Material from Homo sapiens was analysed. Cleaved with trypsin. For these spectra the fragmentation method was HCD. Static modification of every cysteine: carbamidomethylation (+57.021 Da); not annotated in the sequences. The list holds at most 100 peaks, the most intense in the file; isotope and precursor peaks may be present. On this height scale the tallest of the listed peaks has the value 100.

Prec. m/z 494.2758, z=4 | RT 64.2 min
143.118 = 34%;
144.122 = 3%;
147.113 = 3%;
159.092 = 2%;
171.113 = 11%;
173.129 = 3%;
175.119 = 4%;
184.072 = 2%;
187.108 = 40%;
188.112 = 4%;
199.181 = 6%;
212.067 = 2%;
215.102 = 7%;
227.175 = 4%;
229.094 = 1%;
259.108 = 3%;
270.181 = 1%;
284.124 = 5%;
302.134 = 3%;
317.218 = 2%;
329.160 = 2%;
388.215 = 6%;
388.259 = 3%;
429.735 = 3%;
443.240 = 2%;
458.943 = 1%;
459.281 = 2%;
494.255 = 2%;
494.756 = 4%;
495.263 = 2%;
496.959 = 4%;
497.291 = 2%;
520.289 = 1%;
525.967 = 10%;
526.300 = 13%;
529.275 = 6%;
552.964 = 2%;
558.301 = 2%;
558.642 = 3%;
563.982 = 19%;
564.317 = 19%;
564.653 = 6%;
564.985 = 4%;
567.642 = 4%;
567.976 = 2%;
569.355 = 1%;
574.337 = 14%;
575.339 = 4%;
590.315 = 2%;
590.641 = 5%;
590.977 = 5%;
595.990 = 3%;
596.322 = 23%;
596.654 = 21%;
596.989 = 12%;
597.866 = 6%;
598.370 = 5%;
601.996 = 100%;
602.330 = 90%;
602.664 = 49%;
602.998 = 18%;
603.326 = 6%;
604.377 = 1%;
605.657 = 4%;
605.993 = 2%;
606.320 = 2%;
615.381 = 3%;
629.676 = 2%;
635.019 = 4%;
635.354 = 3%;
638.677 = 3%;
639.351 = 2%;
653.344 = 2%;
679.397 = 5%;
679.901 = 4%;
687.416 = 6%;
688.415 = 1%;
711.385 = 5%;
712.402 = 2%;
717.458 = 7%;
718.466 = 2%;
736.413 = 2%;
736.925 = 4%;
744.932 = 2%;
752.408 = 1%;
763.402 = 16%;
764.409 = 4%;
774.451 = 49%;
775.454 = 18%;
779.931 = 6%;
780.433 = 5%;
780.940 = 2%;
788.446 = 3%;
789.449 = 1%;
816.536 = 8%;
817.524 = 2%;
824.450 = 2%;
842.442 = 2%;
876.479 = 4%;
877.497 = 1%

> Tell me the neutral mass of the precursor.
First m/z − 1.00728, then × 4: 1973.074 Da.

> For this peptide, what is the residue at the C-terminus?
Arginine, symbol R.

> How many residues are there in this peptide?
It contains 17 residues.

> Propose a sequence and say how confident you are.
AVNNSNYGWRALRLLAR (0.95)

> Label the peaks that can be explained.
- 143.118: a2
- 144.122: a2 isotope
- 159.092: immonium W
- 171.113: b2
- 175.119: y1
- 199.181: internal LL-CO
- 227.175: internal LL
- 229.094: internal NN
- 458.943: y11^3
- 459.281: y11^3 isotope
- 496.959: y12^3
- 497.291: y12^3 isotope
- 525.967: y13^3
- 526.300: y13^3 isotope
- 563.982: y14^3
- 564.317: y14^3 isotope
- 564.653: y14^3 2nd isotope
- 564.985: y14^3 3rd isotope
- 569.355: y9-NH3^2
- 597.866: y10-NH3^2
- 598.370: y10-NH3^2 isotope
- 601.996: y15^3
- 602.330: y15^3 isotope
- 602.664: y15^3 2nd isotope
- 602.998: y15^3 3rd isotope
- 635.019: y16^3
- 635.354: y16^3 isotope
- 679.397: y11-NH3^2
- 679.901: y11-NH3^2 isotope
- 736.413: y12-NH3^2
- 744.932: y12^2
- 779.931: y13-NH3^2
- 780.433: y13-NH3^2 isotope
- 780.940: y13-NH3^2 2nd isotope
- 788.446: y13^2

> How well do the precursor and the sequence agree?
Expected m/z 494.2750; deviation +1.7 ppm.

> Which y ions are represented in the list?
y1, y11, y12, y13, y14, y15 and y16.

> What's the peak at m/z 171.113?
The ion at m/z 171.113 is b2, corresponding to the first 2 residues (AV), charge 1+.